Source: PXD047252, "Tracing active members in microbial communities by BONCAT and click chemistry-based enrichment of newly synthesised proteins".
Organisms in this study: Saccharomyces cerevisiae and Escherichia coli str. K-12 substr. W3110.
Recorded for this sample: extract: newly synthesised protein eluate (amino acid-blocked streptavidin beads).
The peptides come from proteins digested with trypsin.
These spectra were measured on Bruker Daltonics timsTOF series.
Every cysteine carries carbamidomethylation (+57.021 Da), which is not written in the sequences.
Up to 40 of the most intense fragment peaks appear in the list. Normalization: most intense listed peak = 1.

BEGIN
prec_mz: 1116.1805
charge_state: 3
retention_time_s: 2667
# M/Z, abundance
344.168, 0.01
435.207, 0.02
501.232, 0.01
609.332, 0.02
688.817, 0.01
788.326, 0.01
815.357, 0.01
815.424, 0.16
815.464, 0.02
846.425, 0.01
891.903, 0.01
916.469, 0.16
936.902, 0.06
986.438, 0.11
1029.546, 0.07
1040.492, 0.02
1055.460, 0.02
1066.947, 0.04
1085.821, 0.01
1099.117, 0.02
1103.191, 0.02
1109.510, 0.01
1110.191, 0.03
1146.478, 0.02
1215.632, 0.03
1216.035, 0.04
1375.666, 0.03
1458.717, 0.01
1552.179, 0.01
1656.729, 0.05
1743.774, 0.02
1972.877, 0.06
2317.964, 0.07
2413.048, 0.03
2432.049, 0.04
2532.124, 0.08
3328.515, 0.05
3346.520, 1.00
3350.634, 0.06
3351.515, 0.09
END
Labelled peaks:
  815.42 y7
  916.47 y8
  1029.55 y9
  1215.63 y10
  1375.67 y11
  1656.73 b15
  1743.77 b16
  936.90 b17²⁺
  986.44 b18²⁺
  2317.96 b20
  1216.04 b21²⁺
  2532.12 b22
  2413.05 b21-H2O
  3346.52 prec
Peptide candidates:
1) SCVSHGPFALQEDEVSEVCWLTPEEITAR [probable]
Mods: only the fixed ones | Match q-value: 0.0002 | From protein: Uncharacterized Nudix hydrolase YfcD (yfcD, P65558) | Protein positions: 121-149 | Organism: Escherichia coli | Neutral mass: 3345.520 Da